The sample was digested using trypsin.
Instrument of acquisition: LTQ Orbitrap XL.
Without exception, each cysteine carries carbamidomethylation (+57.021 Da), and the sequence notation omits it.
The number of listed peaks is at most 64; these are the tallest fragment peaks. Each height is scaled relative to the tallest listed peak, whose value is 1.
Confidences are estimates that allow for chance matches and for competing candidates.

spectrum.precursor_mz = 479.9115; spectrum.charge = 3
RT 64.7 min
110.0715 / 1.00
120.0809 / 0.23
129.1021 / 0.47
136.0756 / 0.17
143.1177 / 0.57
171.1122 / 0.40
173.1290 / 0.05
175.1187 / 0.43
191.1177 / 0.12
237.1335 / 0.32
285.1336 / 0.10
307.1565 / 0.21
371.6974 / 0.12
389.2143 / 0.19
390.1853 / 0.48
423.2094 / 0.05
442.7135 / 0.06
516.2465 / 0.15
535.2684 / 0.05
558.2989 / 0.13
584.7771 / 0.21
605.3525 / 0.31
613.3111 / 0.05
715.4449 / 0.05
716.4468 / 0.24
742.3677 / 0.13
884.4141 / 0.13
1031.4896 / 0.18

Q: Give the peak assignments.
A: 110.07: Imm-H | 120.08: Imm-F | 143.12: a2 | 171.11: b2 | 175.12: y1 | 237.13: int VH | 285.13: int HF | 307.16: y5++ | 389.21: y3 | 390.19: y10+++ | 423.21: y11+++ | 442.71: y8++ | 516.25: y9++ | 584.78: y10++ | 613.31: y5 | 884.41: y8 | 1031.49: y9

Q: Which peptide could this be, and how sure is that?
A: AVVHFAAESHVDR 99%